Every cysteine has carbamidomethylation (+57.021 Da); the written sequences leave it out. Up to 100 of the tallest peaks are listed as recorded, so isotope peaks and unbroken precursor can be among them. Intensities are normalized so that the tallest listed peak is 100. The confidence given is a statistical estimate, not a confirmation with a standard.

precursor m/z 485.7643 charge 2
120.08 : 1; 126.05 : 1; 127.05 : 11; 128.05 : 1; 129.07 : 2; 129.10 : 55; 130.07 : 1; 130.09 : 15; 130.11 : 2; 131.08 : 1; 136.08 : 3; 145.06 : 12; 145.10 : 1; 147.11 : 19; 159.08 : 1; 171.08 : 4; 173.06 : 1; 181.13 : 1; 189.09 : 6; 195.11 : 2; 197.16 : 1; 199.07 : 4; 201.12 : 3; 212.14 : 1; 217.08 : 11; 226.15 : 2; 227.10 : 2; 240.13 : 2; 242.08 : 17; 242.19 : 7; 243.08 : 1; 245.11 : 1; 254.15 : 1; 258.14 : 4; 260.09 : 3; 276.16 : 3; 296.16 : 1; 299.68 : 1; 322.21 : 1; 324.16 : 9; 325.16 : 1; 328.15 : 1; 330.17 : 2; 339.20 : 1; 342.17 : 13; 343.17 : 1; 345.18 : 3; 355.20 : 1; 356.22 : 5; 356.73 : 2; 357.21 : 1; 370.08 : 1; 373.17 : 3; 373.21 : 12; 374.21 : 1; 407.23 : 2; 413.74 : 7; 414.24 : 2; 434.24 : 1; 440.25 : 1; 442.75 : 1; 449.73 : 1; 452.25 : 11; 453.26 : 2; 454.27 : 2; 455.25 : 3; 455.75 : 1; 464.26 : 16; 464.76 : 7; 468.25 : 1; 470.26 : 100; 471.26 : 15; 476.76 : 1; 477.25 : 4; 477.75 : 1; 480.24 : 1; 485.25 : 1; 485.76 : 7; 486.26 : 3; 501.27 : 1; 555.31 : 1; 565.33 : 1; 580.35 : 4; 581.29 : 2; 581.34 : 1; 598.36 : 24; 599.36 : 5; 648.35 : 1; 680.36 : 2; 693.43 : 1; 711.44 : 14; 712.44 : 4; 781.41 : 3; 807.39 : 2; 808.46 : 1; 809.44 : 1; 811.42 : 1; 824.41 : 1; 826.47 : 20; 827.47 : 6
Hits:
1) [Carbamyl]-TDLKPPEK, good
Precursor mass error: +1.0 ppm | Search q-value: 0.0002 | Protein's organism: Trichoplusia ni
Ion assignments: 147.11 (y1), 276.16 (y2), 373.21 (y3), 470.26 (y4), 598.36 (y5), 299.68 (y5++), 711.44 (y6), 356.22 (y6++), 826.47 (y7), 413.74 (y7++), 145.06 (b1), 260.09 (b2), 373.17 (b3), 501.27 (b4), 824.41 (b7), 129.10 (y1-H2O), 130.09 (y1-NH3), 258.14 (y2-H2O), 355.20 (y3-H2O), 452.25 (y4-H2O), 580.35 (y5-H2O), 693.43 (y6-H2O), 808.46 (y7-H2O), 809.44 (y7-NH3), 242.08 (b2-H2O), 581.29 (b5-NH3), 807.39 (b7-NH3), 345.18 (a3), 476.76 (precursor-H2O++), 477.25 (precursor-NH3++), 485.76 (precursor++), 195.11 (int. PP), 226.15 (int. KP), 227.10 (int. PE), 242.19 (int. LK), 324.16 (int. PPE), 357.21 (int. DLK), 454.27 (int. DLKP), 130.11 (y1-H2O M+1), 243.08 (b2-H2O M+1), 325.16 (int. PPE M+1), 356.73 (y6++ M+1), 374.21 (y3 M+1), 414.24 (y7++ M+1), 453.26 (y4-H2O M+1), 471.26 (y4 M+1), 477.75 (precursor-NH3++ M+1), 486.26 (precursor++ M+1), 599.36 (y5 M+1), 712.44 (y6 M+1), 827.47 (y7 M+1)

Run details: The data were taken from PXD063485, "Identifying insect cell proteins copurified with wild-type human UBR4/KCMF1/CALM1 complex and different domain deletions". Species: Trichoplusia ni. Experimental condition: strain: High Five cells; material: purified recombinant human UBR4/KCMF1/CALM1 complex with copurified insect proteins; extract: HisTrap affinity and size-exclusion purification. The protease used was trypsin. Spectra were recorded on Orbitrap Exploris 480 using HCD fragmentation.